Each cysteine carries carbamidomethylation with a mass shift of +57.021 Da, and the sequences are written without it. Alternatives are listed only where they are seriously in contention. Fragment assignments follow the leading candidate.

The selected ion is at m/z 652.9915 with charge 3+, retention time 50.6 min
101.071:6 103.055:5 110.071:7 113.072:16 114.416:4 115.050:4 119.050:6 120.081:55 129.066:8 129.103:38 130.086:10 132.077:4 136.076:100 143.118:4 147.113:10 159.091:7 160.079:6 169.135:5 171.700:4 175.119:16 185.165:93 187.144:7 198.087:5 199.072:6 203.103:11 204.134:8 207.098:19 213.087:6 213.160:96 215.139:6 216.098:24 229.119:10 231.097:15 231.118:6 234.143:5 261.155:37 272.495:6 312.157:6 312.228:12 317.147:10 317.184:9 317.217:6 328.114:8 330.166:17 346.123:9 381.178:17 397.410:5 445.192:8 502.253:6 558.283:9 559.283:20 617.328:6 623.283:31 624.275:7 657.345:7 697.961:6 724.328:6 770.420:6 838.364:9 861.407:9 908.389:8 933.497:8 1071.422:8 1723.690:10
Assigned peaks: {"147.113": "y1", "234.143": "y2", "381.178": "y3", "623.283": "y6", "724.328": "y7", "838.364": "y8", "213.160": "b2", "312.228": "b3", "770.420": "b7", "129.103": "y1-H2O", "130.086": "y1-NH3", "317.184": "y3-CH4SO", "559.283": "y6-CH4SO", "861.407": "y9-CH4SO", "908.389": "y9-NH3", "1071.422": "y10-NH3", "185.165": "a2", "115.050": "int(GG)", "198.087": "int(NT-H2O)", "203.103": "int(TE-CO)", "213.087": "int(TE-H2O)", "216.098": "int(NT)", "229.119": "int(LD)", "231.097": "int(TE)", "312.157": "int(LDT-H2O)", "328.114": "int(DTE-H2O)", "330.166": "int(LDT)", "346.123": "int(DTE)", "445.192": "int(DTEV)", "101.071": "imm. Q", "136.076": "imm. Y"}
Best hit: VLVLDTEVYSNTGGQM(ox)SK
Estimated probability: 99%
PTMs: oxidation on M16
Calculated monoisotopic mass: 1955.9510 Da
Error: +0.8 ppm
Matched intensity: 66%
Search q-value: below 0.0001

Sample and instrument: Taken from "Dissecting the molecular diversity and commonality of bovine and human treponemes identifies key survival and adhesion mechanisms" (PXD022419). Sample details: material: cell pellet. Enzymatic digestion was performed using trypsin. Analysis was carried out on Q Exactive.